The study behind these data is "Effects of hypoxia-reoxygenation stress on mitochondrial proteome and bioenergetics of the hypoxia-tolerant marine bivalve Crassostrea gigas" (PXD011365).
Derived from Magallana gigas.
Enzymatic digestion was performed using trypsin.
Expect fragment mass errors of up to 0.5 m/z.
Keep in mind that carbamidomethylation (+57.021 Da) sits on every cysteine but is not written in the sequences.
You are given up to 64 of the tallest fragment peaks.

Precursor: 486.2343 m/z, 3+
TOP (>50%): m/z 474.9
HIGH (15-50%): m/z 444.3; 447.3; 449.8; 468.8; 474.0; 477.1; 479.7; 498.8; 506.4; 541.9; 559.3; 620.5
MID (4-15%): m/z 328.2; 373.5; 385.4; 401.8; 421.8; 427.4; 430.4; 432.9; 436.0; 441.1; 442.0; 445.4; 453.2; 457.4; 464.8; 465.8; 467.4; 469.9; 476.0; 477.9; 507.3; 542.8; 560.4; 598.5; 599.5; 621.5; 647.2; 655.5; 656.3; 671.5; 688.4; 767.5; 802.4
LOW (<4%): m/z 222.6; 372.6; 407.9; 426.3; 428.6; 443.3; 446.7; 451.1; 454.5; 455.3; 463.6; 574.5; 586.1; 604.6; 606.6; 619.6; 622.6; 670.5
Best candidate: KEDAPNNEDPLSK (confidence 0.99)
Formula: C60H97N17O25
Theoretical neutral mass: 1455.6842 Da
Mass error: -2.1 ppm
Intensity explained: 22%
Bonds covered: 4 of 12
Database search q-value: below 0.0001
Residues the ladder does not order: K1-N6, P10-K13
Peak assignments: b8^2 (449.8), y5 (559.3), y4 (444.3), b7^2 (385.4), y7^2 (401.8), y5 isotope (560.4), y6 (688.4), b6^2 (328.2), y7 (802.4), y4 isotope (445.4)